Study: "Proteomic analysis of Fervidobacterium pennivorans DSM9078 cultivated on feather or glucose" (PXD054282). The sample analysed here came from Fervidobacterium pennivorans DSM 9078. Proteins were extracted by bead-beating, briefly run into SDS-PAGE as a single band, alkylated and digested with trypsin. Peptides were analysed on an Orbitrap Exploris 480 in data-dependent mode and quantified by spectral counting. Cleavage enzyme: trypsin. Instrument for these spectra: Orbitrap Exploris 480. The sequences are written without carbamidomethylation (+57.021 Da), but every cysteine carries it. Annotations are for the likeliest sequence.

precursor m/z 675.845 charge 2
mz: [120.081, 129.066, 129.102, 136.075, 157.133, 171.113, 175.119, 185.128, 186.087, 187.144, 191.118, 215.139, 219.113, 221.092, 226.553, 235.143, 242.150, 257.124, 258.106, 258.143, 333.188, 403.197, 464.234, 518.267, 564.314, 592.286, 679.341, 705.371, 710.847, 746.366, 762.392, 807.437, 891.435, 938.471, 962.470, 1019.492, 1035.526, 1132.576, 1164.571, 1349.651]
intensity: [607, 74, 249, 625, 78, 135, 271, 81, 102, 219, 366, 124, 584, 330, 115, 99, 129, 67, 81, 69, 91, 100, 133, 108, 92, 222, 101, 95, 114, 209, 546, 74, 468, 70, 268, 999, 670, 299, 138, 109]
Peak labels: {"175.119": "y1 +R", "333.188": "y3 +GT", "592.286": "y5 +QM", "705.371": "y6 +I", "762.392": "y7 +G", "891.435": "y8 +E", "962.470": "y9 +A", "1019.492": "y10 +G", "1132.576": "y11 +L", "219.113": "b2 +FA", "191.118": "a2", "129.066": "GA internal", "157.133": "AL-CO internal", "171.113": "LG internal", "185.128": "AL internal", "242.150": "IQ internal", "258.106": "GAE internal", "120.081": "F immonium"}
Peptide candidates:
- FALGAEGIQMGTR (secure)
Formula: C58H95N17O18S; Share of listed intensity explained: 58%; Bond coverage: 9 of 12; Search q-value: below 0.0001; Source protein: Enoyl-(Acyl-carrier-protein) reductase II (Ferpe_0889, H9UBV8); Protein positions: 185-197; Protein's organism: Fervidobacterium pennivorans; Measured neutral mass: 1349.675 Da; Order taken from the database: F1-A2, Q9-M10, G11-T12